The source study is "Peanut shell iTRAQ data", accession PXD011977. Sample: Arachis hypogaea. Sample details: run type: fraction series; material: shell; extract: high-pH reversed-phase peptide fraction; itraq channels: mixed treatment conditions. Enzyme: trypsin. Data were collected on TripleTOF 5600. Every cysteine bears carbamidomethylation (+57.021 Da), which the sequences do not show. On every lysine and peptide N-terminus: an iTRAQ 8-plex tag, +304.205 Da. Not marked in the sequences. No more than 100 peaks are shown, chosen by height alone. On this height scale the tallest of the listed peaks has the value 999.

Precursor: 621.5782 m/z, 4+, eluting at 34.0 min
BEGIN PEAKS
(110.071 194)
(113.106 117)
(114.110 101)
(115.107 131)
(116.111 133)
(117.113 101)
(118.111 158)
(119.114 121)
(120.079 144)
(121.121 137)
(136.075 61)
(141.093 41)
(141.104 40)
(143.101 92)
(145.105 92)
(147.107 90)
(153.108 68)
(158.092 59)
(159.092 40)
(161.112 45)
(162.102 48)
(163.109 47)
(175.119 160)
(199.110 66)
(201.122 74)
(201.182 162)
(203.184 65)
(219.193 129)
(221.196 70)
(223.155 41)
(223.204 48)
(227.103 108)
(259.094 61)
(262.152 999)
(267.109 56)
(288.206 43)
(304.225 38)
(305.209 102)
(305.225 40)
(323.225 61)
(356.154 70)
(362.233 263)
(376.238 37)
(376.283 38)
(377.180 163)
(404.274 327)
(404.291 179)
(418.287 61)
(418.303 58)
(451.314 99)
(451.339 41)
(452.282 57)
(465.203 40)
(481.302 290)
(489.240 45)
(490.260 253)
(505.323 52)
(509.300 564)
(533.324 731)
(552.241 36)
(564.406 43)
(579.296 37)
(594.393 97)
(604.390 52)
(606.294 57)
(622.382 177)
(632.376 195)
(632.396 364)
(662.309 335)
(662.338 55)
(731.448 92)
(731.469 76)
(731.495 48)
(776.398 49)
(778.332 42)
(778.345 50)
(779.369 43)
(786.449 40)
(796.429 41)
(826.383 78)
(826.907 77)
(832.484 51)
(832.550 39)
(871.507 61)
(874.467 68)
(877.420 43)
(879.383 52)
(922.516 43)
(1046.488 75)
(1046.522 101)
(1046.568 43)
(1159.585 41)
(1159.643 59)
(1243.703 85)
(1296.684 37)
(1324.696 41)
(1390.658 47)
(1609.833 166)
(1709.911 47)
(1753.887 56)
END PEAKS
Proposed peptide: VEVVTPEEHLGDVIGDLN[+0.9840]SR
P(correct): 0.99
Theoretical neutral mass: 2482.2858 Da
Mass error: -0.8 ppm
Bonds covered: 12 of 19
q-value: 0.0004
Measured neutral mass: 2482.284 Da
Peak annotations: 110.071 -> H immonium; 113.106 -> reporter; 114.110 -> reporter; 115.107 -> reporter; 116.111 -> reporter; 117.113 -> reporter; 118.111 -> reporter; 119.114 -> reporter; 121.121 -> reporter; 158.092 -> y(1)-NH3+; 175.119 -> y(1)+; 201.122 -> int(VT); 227.103 -> int(PE); 259.094 -> int(EE); 262.152 -> y(2)+; 267.109 -> int(EH); 376.283 -> a(1)+; 377.180 -> y(3)+; 404.274 -> b(1)+; 490.260 -> y(4)+; 505.323 -> a(2)+; 533.324 -> b(2)+; 604.390 -> a(3)+; 632.396 -> b(3)+; 662.309 -> y(6)+; 731.469 -> b(4)+; 796.429 -> b(12)-H2O++; 874.467 -> y(8)+; 1046.522 -> y(10)+; 1159.585 -> y(11)+; 1324.696 -> b(9)+; 1609.833 -> b(12)+